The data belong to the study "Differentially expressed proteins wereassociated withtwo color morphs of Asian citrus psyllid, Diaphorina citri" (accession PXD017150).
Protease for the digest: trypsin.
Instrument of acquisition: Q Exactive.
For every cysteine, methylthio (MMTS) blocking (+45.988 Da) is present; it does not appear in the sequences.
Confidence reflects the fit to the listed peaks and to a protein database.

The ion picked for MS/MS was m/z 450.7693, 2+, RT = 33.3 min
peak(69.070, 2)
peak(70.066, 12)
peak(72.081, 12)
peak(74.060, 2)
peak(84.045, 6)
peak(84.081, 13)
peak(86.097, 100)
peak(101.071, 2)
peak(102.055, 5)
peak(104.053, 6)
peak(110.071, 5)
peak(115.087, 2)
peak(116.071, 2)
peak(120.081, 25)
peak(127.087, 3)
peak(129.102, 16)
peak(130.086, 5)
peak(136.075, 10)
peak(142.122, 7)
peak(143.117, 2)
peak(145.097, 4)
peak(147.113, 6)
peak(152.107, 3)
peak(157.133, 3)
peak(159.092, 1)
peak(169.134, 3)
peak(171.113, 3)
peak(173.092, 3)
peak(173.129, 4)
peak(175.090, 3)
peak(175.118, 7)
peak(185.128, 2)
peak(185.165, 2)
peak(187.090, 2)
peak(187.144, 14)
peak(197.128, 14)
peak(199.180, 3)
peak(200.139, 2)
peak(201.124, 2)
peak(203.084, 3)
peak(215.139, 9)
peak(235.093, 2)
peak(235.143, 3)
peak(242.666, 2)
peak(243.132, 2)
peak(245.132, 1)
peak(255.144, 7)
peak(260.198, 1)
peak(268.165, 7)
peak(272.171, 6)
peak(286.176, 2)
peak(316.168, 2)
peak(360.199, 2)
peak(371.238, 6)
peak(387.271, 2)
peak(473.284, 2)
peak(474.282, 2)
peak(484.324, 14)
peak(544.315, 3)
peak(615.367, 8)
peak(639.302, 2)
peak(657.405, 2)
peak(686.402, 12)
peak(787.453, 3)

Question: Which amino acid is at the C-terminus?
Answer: Arginine, written R.

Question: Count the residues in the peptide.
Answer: Number of residues: 8.

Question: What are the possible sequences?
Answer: LTAMIVPR
Match confidence: firm
Lower-ranked matches: none

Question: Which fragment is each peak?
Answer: y1 = 175.118 | y2 = 272.171 | y3 = 371.238 | y4 = 484.324 | y4^2 = 242.666 | y5 = 615.367 | y6 = 686.402 | y7 = 787.453 | b2 = 215.139 | b3 = 286.176 | y2-NH3 = 255.144 | b2-H2O = 197.128 | b3-H2O = 268.165 | a2 = 187.144 | int. TA-CO = 145.097 | int. TA = 173.092 | int. AM-CO = 175.090 | int. AM = 203.084 | int. MI = 245.132 | int. AMI = 316.168 | Imm-P = 70.066 | Imm-V = 72.081 | Imm-T = 74.060 | Imm-L/I = 86.097 | Imm-M = 104.053

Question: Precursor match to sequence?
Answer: The m/z should be 450.7704 in theory, so the error is -2.5 ppm.

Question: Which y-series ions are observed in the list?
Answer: y1, y2, y3, y4, y5, y6 and y7.

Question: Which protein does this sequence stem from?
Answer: V-type proton ATPase subunit C (LOC103517467, A0A1S4ELA8), residues 204 to 211; number of other genes with the same peptide: 1.

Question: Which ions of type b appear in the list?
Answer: b2 and b3.